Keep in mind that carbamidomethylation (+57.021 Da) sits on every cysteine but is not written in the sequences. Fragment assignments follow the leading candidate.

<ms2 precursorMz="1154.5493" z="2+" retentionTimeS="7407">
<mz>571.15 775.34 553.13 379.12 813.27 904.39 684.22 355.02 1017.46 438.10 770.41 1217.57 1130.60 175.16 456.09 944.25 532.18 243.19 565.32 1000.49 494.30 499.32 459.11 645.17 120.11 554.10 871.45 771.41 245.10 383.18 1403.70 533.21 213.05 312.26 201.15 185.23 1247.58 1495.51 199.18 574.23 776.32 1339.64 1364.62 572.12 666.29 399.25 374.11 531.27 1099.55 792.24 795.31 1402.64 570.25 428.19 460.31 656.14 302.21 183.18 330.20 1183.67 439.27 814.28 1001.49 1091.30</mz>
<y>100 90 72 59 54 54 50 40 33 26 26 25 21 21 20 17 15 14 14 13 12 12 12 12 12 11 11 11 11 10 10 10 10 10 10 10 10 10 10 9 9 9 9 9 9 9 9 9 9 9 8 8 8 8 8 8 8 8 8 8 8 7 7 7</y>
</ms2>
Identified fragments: y1 (175.16), y3 (379.12), y4 (494.30), y5 (565.32), y7 (775.34), y8 (904.39), y9 (1017.46), y10 (1130.60), y11 (1217.57), y12 (1364.62), b3 (355.02), b4 (456.09), b5 (571.15), b6 (684.22), b7 (813.27), b8 (944.25), b9 (1091.30), y9-NH3 (1000.49), b4-H2O (438.10), b5-H2O (553.13), b6-H2O (666.29), b7-H2O (795.31), a4 (428.19), a6 (656.14), imm(F) (120.11), b4-H2O isotope (439.27), b5 isotope (572.12), y7 isotope (776.32), b7 isotope (814.28), y9-NH3 isotope (1001.49)
Possible peptides: {"[-17.0265]-QDQTDIEMFSLLEPIADGFR": "99%"}
Formula: C102H154N24O35S | Calculated monoisotopic mass: 2307.0729 Da | Matched intensity: 70% | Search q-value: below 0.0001 | Observed mass: 2307.084 Da | Order taken from the database: Q1-Q3, P14-I15, G18-F19

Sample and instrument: Sample species: Salmonella phage SPN3US. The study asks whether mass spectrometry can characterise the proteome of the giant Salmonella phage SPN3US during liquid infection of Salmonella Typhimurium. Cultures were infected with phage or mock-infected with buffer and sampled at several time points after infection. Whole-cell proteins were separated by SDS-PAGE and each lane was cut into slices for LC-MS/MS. The sample: material: cells; medium: M9CA medium with glucose. Protease for the digest: trypsin. The instrument in this experiment was Orbitrap Fusion Lumos. MS2 resolution: low (0.5 m/z tolerance).